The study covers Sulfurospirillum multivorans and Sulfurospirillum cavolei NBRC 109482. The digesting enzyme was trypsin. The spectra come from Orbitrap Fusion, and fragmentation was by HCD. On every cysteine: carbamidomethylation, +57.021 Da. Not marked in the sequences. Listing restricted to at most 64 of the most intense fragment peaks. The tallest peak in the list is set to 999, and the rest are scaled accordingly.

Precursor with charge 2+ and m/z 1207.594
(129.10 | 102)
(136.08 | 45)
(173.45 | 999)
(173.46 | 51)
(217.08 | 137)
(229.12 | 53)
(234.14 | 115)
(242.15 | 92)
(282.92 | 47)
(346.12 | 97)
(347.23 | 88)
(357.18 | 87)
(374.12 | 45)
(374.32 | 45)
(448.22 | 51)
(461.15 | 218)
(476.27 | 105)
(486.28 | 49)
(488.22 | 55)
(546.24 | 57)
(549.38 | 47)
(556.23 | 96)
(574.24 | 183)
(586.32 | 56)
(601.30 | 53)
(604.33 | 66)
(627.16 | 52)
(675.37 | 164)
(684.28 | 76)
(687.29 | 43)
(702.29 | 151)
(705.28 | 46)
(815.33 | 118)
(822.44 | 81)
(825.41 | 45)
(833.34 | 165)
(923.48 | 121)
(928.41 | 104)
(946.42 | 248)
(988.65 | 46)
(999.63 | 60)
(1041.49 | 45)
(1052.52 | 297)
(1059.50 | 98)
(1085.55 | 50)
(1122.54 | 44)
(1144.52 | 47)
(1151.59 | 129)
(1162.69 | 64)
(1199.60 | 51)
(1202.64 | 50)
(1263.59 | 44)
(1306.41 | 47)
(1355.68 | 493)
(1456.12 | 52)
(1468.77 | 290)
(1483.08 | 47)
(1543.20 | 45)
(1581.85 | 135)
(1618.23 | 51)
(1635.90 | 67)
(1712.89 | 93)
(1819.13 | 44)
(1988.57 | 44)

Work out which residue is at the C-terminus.
Lysine, written K.

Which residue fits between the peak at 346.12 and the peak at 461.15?
It works out to 115.03, which fits aspartate (D) (residue mass 115.03).

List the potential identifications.
SEEDLQMLLFGVETFAQELSK
Estimated confidence: 99%
Runners-up: none close

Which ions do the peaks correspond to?
129.10 y1-H2O
217.08 b2
229.12 int. DL
234.14 y2
242.15 int. LQ
346.12 b3
347.23 y3
357.18 int. DLQ
374.12 int. EED
448.22 int. TFAQ
461.15 b4
476.27 y4
486.28 int. LQML
488.22 int. DLQM
546.24 a5
556.23 b5-H2O
574.24 b5
586.32 y5-H2O
604.33 y5
675.37 y6
684.28 b6-H2O
702.29 b6
815.33 b7-H2O
822.44 y7
833.34 b7
923.48 y8
928.41 b8-H2O
946.42 b8
1041.49 b9-H2O
1052.52 y9
1059.50 b9
1151.59 y10
1263.59 b11
1355.68 y12
1468.77 y13
1581.85 y14
1712.89 y15

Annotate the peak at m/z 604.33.
Ion: y5. m/z: 604.33. Corresponds to the last 5 residues (QELSK), charge 1+.

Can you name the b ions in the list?
b2, b3, b4, b5, b6, b7, b8, b9 and b11.

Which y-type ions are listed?
y2, y3, y4, y5, y6, y7, y8, y9, y10, y12, y13, y14 and y15.

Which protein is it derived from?
Ribosomal protein L11 methyltransferase (prmA, A0AA86ANE5, Sulfurospirillum multivorans), residues 42 to 62.